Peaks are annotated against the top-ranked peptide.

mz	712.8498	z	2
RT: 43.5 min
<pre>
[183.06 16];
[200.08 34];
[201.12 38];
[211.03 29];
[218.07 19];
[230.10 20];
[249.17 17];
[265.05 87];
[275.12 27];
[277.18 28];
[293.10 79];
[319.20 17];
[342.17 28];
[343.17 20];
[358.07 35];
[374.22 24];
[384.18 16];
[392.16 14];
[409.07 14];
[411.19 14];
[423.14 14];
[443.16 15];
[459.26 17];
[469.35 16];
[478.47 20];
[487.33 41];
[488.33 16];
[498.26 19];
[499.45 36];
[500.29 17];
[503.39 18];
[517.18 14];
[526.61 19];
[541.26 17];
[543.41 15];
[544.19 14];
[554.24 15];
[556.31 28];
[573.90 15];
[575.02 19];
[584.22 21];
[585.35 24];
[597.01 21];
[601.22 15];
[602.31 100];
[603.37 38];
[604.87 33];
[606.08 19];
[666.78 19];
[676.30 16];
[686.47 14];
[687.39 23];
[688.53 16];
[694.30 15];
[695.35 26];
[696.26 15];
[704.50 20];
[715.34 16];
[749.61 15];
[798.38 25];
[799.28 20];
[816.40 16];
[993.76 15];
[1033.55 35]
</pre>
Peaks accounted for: y2 = 218.07, y3 = 319.20, y6 = 676.30, y9 = 1033.55, b2 = 293.10, b3 = 392.16, b5 = 602.31, y2-H2O = 200.08, y2-NH3 = 201.12, b2-H2O = 275.12, b3-H2O = 374.22, b5-H2O = 584.22, a2 = 265.05, b5 13C = 603.37
Rank 1: EYVPLFEDLTQA [0.99]
Calculated mass: 1423.6871 Da
Mass error: -1.4 ppm
Bonds covered: 6 of 11
Observed mass: 1423.685 Da
Order not fixed by the main ion series: E1-Y2, P4-L5, E7-L9, Q11-A12

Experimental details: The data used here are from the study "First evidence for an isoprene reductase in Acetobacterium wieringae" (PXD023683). Conditions of this sample: organism: enrichment culture (Acetobacterium wieringae and Comamonas sp.); material: cells; medium: H2/bicarbonate minimal medium; treatment: no isoprene; time: 10 days. The digesting enzyme was trypsin. The instrument was Orbitrap Fusion Lumos, and the fragmentation method was HCD. Expect fragment mass errors of up to 0.5 m/z.